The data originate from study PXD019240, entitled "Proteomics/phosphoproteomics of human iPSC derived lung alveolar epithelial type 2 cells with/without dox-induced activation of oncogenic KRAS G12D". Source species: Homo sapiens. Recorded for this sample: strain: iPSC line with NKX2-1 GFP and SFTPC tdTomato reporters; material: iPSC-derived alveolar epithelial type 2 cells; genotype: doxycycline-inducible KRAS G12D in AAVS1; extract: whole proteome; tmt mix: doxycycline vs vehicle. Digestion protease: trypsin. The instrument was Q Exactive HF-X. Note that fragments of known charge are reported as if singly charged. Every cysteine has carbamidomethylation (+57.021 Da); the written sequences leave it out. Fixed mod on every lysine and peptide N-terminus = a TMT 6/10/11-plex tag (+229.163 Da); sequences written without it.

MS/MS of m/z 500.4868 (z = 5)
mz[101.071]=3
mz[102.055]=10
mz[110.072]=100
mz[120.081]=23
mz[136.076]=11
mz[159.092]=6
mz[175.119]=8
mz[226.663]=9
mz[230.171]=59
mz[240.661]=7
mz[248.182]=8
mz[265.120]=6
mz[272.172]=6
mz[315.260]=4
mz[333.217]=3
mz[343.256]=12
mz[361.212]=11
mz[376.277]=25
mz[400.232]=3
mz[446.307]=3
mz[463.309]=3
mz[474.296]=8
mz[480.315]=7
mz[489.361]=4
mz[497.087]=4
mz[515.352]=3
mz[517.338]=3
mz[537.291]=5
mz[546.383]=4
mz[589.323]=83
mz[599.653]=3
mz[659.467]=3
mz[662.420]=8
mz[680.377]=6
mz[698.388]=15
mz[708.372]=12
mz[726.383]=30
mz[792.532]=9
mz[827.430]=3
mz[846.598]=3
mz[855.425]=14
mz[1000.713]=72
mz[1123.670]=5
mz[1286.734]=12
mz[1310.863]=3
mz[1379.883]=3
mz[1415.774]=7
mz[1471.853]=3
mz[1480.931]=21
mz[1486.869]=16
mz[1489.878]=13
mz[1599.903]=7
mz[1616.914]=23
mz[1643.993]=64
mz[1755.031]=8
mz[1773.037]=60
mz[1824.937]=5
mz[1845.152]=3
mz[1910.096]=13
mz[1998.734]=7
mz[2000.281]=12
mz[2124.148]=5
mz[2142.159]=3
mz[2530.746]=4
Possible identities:
#1 MLDHEYTTKEIFRK | 0.99
Modified residues: only the fixed ones
Matched intensity: 65%
Bond coverage: 9 of 13
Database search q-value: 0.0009
Protein: DNA topoisomerase 1 (TOP1, P11387)
Position in protein: 263-276
Order not shown by the fragments: T8-E10, I11-R13
Peak labels: 102.055 imm. E | 110.072 imm. H | 120.081 imm. F | 136.076 imm. Y | 230.171 tag ion | 265.120 int. YT | 333.217 a1 | 361.212 b1 | 376.277 y1 | 474.296 b2 | 497.087 prec-NH3^5 | 515.352 y2-NH3 | 589.323 b3 | 662.420 y3-NH3 | 698.388 a4 | 726.383 b4 | 792.532 y4 | 827.430 a5 | 855.425 b5 | 1379.883 y7 | 1480.931 y8 | 1643.993 y9 | 1755.031 y10-H2O | 1773.037 y10 | 1910.096 y11